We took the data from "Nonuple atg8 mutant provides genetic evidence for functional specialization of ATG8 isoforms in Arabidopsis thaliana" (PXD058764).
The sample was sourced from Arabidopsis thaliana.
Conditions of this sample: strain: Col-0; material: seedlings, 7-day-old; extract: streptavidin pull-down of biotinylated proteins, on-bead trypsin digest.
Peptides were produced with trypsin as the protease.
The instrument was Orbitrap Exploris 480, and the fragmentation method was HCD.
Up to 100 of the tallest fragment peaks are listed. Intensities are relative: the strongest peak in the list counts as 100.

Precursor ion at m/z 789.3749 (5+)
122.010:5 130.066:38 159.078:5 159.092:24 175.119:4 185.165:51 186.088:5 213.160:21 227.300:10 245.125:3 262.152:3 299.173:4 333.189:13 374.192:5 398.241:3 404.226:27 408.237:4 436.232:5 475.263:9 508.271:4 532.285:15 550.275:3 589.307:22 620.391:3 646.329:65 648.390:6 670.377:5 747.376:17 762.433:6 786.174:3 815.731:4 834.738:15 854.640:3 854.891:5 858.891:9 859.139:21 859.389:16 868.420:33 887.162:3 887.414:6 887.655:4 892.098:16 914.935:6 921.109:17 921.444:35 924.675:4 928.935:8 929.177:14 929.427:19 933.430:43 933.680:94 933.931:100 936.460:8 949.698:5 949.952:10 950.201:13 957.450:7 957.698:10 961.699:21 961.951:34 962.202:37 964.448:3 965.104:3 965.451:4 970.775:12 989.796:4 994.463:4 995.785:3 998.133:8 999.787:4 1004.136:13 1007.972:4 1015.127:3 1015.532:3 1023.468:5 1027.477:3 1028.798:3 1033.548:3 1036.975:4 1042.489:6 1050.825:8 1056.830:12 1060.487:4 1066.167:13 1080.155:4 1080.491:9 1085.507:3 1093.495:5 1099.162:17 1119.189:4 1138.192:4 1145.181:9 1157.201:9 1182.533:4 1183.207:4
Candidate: VLGQLHGGPSSC[Methylthio]SATGTNRSDQYGRVFTSWTGGGAAASR (very high, 99%)
Modified residues: methylthio (MMTS) blocking on C12
Elemental formula: C164H256N54O56S2
Theoretical neutral mass: 3941.8286 Da
Explained intensity: 44%
Backbone bonds with an ion: 24 of 38
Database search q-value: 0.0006
Source protein: Protease 1 (P15636)
Residues whose order the peaks leave open: V1-L2, G3-Q4, L5-H6, T17-D21, Q22-S29
Ion assignments: {"175.119": "y1+", "262.152": "y2+", "333.189": "y3+", "404.226": "y4+", "475.263": "y5+", "532.285": "y6+", "589.307": "y7+", "646.329": "y8+", "747.376": "y9+", "374.192": "y9++", "936.460": "y18++", "815.731": "y23+++", "834.738": "y24+++", "868.420": "y25+++", "892.098": "y26+++", "921.109": "y27+++", "970.775": "y28+++", "999.787": "y29+++", "1028.798": "y30+++", "1080.155": "y32+++", "1099.162": "y33+++", "213.160": "b2+", "398.241": "b4+", "648.390": "b6+", "762.433": "b8+", "1033.548": "b11+", "1182.533": "b12+", "1004.136": "b29+++", "1066.167": "b30+++", "245.125": "y2-NH3+", "1015.532": "b11-H2O+", "508.271": "b11-H2O++", "185.165": "a2+", "620.391": "a6+", "159.078": "int. SA", "186.088": "int. GQ", "299.173": "int. LGQ", "436.232": "int. GQLH", "159.092": "Imm-W", "921.444": "y27+++ isotope", "1080.491": "y32+++ isotope"}